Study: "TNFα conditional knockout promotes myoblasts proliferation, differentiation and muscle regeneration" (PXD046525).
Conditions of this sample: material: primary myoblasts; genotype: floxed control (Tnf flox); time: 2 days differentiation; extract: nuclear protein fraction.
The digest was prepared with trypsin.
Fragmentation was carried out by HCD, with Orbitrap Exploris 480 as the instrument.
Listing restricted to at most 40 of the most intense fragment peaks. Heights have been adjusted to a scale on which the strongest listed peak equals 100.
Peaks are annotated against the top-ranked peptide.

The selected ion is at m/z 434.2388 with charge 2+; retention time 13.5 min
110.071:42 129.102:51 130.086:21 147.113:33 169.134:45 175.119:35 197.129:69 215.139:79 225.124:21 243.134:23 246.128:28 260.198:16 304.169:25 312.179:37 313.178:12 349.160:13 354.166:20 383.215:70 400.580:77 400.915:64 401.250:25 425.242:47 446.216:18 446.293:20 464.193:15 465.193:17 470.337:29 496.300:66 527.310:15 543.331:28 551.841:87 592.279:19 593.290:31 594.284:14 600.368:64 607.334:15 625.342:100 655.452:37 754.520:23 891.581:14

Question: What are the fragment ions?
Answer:
y1 175.119
y2 312.179
y3 383.215
y4 496.300
y5 625.342
y5^2 313.178
b2 243.134
y5-H2O 607.334
y5-H2O^2 304.169
b2-H2O 225.124
b3-H2O 354.166
a2 215.139
imm H 110.071

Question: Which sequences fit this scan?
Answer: ELELAHR
Probability correct: 0.99
Other candidates: nothing close
Further peaks fit a co-eluting peptide: VPPNHVGKPLLK, 3+, precursor 433.60. Ions: y1 147.113, b2 197.129, y2 260.198, y4 470.337, y6 655.452, y7 754.520, y8 891.581